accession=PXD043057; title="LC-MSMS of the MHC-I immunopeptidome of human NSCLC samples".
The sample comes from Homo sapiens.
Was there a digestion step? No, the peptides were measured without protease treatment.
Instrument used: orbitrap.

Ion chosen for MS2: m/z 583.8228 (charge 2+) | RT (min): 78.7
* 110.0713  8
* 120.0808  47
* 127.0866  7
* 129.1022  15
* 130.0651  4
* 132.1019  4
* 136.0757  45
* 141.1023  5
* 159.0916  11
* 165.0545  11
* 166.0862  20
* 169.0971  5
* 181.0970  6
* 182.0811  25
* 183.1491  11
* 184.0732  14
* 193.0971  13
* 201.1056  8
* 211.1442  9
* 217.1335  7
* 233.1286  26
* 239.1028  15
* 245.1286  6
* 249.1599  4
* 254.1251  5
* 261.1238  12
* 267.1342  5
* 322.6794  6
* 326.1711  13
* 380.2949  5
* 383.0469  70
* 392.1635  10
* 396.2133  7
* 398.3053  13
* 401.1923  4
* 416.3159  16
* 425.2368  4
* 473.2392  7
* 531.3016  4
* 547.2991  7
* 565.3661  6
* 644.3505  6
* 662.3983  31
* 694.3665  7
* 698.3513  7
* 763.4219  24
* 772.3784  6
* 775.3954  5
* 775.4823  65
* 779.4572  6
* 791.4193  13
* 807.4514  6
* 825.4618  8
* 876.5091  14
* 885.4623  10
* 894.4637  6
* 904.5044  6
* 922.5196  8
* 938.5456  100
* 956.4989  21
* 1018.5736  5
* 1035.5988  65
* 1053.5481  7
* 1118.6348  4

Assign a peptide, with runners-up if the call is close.
MPYLNRFIL
Confidence: very strong

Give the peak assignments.
m/z 132.1019: y1
m/z 662.3983: y5
m/z 775.4823: y6
m/z 938.5456: y7
m/z 1035.5988: y8
m/z 392.1635: b3
m/z 775.3954: b6
m/z 1018.5736: y8-NH3
m/z 201.1056: a2
m/z 233.1286: int(PY-CO)
m/z 261.1238: int(PY)
m/z 531.3016: int(LNRF)
m/z 547.2991: int(YLNR)
m/z 644.3505: int(PYLNR)
m/z 791.4193: int(PYLNRF)
m/z 120.0808: Imm-F
m/z 136.0757: Imm-Y

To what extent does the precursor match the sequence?
Error -0.6 ppm vs. calculated m/z 583.8232.

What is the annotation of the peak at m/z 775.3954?
At m/z 775.3954 the ion is b6, which denotes the first 6 residues (MPYLNR), charge 1+.

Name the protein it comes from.
Switch-associated protein 70 (SWAP70, Q9UH65), residues 70 to 78.